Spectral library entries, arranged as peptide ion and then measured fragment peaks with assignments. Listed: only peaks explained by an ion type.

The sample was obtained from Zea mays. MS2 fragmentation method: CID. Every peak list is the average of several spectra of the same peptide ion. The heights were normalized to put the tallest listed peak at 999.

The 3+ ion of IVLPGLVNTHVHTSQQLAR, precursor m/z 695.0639
[879.461, 999] "y16(2+)"
[586.642, 495] "y16(3+)"
[624.336, 263] "y17(3+)"
[936.003, 227] "y17(2+)"
[830.936, 114] "y15(2+)"
[326.236, 103] "b3"
[940.485, 98] "y8"
[745.884, 93] "y13(2+)"
[803.423, 83] "y7"
[802.422, 53] "y14(2+)"
[985.536, 36] "y18(2+)"
[470.746, 35] "y8(2+)"
[702.380, 35] "y6"
How sure: confident, 99%

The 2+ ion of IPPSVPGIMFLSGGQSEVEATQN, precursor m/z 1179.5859
[494.290, 999] "b5"
[562.237, 867] "y5"
[892.483, 417] "b9"
[1152.637, 373] "b11"
[476.277, 293] "b5-H2O"
[661.305, 276] "y6"
[1119.479, 270] "y11"
[495.286, 261] "b5+i"
[362.160, 239] "y3"
[1207.502, 213] "y12+i"
[761.443, 206] "b8"
[877.386, 200] "y8"
[659.350, 189] "int. PGIMFL"
[1170.563, 187] "parent-H2O(2+)"
[1206.507, 175] "y12"
[261.115, 155] "y2"
[433.194, 125] "y4"
[1301.594, 64] "y13-H2O"
How sure: confident, 99%

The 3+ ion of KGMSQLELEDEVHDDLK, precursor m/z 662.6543
[863.870, 999] "b15(2+)"
[774.370, 781] "b7"
[627.299, 640] "y5"
[970.435, 481] "y8"
[645.329, 408] "b6"
[656.971, 398] "parent-NH3(3+)"
[726.365, 350] "y6"
[887.451, 313] "b8"
[260.192, 300] "y2"
[1099.476, 299] "y9"
[532.246, 287] "b5"
[929.417, 223] "y16(2+)"
[855.410, 207] "y7"
[656.641, 185] "parent-H2O(3+)"
[490.242, 183] "y4"
[855.362, 180] "b15-NH3(2+)"
[606.781, 167] "y10(2+)"
[1016.494, 153] "b9"
[920.411, 152] "b16(2+)"
[368.115, 148] "int. HDD"
[1131.520, 139] "b10"
[806.358, 126] "b14(2+)"
[515.221, 106] "b5-NH3"
[1260.562, 106] "b11"
[1212.557, 104] "y10"
[1081.464, 104] "y9-H2O"
[550.239, 103] "y9(2+)"
[485.719, 103] "y8(2+)"
[748.840, 100] "b13(2+)"
[854.867, 99] "b15-H2O(2+)"
[757.344, 90] "b7-NH3"
[671.301, 85] "y11(2+)"
[617.335, 71] "a6"
How sure: confident, 99%